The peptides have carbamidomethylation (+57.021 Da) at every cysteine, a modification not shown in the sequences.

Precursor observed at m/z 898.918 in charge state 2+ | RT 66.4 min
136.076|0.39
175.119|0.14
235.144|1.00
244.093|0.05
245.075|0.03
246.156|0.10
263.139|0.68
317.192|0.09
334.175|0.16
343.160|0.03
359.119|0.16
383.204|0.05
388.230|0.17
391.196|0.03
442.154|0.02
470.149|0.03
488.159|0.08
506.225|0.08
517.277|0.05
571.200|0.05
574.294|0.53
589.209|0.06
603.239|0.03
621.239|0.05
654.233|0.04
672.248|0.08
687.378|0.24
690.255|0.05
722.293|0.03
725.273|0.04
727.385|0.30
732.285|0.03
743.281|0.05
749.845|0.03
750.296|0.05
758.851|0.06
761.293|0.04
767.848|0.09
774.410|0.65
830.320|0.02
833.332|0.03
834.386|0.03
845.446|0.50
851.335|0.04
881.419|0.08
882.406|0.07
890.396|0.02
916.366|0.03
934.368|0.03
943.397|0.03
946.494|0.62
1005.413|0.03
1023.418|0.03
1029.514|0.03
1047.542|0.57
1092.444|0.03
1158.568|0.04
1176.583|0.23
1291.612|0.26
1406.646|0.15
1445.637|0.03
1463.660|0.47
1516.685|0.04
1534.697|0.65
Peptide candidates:
#1 YVAGDDETTASLGEAAAR - 0.99
Modifications: none
Molecular formula: C74H117N21O31
Calculated monoisotopic mass: 1795.8224 Da
Matched intensity: 87%
Bonds covered: 16 of 17
Observed mass: 1795.821 Da
Residues whose order the peaks leave open: Y1-V2
Peak annotations:
136.076,immonium Y
175.119,y_1
235.144,a_2
244.093,internal AGD
245.075,internal DE
246.156,y_2
263.139,b_2
317.192,y_3
334.175,b_3
343.160,internal VAGD
359.119,internal AGDD
388.230,y_4
391.196,b_4
506.225,b_5
517.277,y_5
574.294,y_6
603.239,b_6-H2O
687.378,y_7
732.285,b_7-H2O
750.296,b_7
758.851,y_16-H2O²⁺
767.848,y_16²⁺
774.410,y_8
833.332,b_8-H2O
845.446,y_9
851.335,b_8
890.396,prec-NH3²⁺
946.494,y_10
1005.413,b_10-H2O
1023.418,b_10
1047.542,y_11
1092.444,b_11-H2O
1158.568,y_12-H2O
1176.583,y_12
1291.612,y_13
1406.646,y_14
1445.637,y_15-H2O
1463.660,y_15
1516.685,y_16-H2O
1534.697,y_16

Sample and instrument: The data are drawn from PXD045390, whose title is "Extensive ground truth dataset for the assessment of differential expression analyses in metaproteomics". Proteins were proteolysed with trypsin. Instrument and fragmentation method: Orbitrap Exploris 480, HCD.